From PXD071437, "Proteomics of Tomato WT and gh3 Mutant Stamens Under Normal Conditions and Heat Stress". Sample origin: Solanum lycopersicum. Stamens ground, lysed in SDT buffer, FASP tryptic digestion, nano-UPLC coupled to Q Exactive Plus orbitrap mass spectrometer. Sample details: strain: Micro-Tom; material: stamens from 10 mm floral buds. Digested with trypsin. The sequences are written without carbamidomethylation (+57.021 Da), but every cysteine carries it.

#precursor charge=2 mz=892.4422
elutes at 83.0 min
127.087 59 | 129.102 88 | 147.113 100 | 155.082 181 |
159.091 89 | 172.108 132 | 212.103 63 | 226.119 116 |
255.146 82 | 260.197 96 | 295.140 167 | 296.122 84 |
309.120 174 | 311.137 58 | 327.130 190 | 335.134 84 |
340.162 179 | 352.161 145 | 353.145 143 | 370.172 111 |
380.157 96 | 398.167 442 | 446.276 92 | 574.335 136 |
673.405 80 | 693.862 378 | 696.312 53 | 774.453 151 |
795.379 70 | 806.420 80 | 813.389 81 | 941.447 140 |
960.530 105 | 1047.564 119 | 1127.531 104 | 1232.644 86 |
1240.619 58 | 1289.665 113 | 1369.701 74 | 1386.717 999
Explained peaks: y1 at 147.11; y2 at 260.20; y3 at 446.28; y4 at 574.34; y5 at 673.41; y6 at 774.45; y7 at 960.53; y8 at 1047.56; y10 at 1232.64; y11 at 1289.67; y12 at 1386.72; y12(2+) at 693.86; y15(2+) at 806.42; b4 at 327.13; b5 at 398.17; y1-H2O at 129.10; y12-NH3 at 1369.70; b4-H2O at 309.12; b5-H2O at 380.16; a5 at 370.17; internal-GP-CO at 127.09; internal-GP at 155.08; internal-GPG at 212.10; internal-PGA at 226.12; internal-PGGQ at 340.16; imm. W at 159.09
Proposed peptide: DGPGAPGGQSWTVQWLK, 0.99
Mods: none
Chemical formula: C81H118N22O24
Theoretical neutral mass: 1782.8689 Da
Share of listed intensity explained: 76%
Backbone bonds with an ion: 13 of 16
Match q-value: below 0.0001